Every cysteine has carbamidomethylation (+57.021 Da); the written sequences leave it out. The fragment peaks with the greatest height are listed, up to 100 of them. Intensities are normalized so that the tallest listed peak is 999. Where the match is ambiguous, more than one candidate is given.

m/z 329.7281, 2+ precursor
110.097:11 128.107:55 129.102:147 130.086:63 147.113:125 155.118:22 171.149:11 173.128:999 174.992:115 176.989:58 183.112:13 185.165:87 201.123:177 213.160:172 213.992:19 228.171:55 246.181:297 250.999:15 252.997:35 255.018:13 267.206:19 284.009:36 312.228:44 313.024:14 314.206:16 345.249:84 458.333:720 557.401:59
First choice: TVLVVK
Match confidence: 0.80
Close rivals: TVIVVK - 0.15
Precursor neutral mass: 657.442 Da
Identified fragments (top candidate): [(147.11, "y1"), (246.18, "y2"), (345.25, "y3"), (458.33, "y4"), (557.40, "y5"), (201.12, "b2"), (314.21, "b3"), (129.10, "y1-18"), (130.09, "y1-17"), (228.17, "y2-18"), (183.11, "b2-18"), (173.13, "a2"), (185.17, "int. VL-28"), (213.16, "int. VL"), (312.23, "int. VLV")]

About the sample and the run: Source organism: Homo sapiens. Proteins were cut into peptides with trypsin. MS/MS fragmentation: HCD.